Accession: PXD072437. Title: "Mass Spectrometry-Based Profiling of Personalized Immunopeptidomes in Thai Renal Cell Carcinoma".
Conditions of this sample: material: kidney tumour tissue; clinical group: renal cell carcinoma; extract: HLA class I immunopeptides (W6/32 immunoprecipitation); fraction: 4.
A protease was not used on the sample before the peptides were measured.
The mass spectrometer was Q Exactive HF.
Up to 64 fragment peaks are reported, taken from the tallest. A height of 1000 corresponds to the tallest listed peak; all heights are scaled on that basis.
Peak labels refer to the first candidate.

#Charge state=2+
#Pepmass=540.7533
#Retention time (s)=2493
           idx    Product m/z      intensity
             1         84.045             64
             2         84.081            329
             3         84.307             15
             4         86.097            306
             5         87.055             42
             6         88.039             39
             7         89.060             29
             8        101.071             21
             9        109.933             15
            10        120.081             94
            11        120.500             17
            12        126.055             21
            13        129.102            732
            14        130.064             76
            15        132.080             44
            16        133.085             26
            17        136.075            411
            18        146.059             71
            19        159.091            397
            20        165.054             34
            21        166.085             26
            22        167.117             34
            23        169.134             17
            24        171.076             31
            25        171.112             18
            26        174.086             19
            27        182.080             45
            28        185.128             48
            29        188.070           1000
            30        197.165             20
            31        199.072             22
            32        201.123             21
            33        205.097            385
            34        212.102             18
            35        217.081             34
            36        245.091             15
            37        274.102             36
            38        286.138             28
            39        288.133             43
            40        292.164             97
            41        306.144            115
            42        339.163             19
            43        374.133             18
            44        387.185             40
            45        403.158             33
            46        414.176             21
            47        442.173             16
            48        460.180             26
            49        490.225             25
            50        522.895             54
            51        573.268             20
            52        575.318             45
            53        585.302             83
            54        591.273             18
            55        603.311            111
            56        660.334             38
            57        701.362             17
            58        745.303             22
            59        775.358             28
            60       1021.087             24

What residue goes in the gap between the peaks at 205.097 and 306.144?
The observed gap, 101.047, agrees with the residue mass of threonine (T), 101.048.

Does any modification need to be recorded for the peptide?
Yes. To report: cyclisation to pyroglutamate on the N-terminus.

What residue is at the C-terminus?
Residue: tryptophan (W).

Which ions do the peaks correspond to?
205.097	y(1)
306.144	y(2)
591.273	y(5)
199.072	b(2)
490.225	b(4)
603.311	b(5)
660.334	b(6)
775.358	b(7)
288.133	y(2)-H2O
403.158	y(3)-H2O
460.180	y(4)-H2O
573.268	y(5)-H2O
701.362	y(6)-H2O
585.302	b(5)-H2O
84.045	a(1)
171.076	a(2)
575.318	a(5)
274.102	internal-GDT
286.138	internal-IGD
387.185	internal-IGDT
84.081	immonium K-NH3
86.097	immonium L/I
88.039	immonium D
101.071	immonium Q
136.075	immonium Y
159.091	immonium W

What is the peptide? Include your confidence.
[-17.0265]-QSYKIGDTW [0.99]

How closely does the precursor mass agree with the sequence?
Calculated m/z 540.7535 implies an error of -0.3 ppm.

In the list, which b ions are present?
b2, b4, b5, b6 and b7.

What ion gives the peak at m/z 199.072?
The ion at m/z 199.072 is b(2), corresponding to the first 2 residues (QS), charge 1+.

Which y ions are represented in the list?
y1, y2 and y5.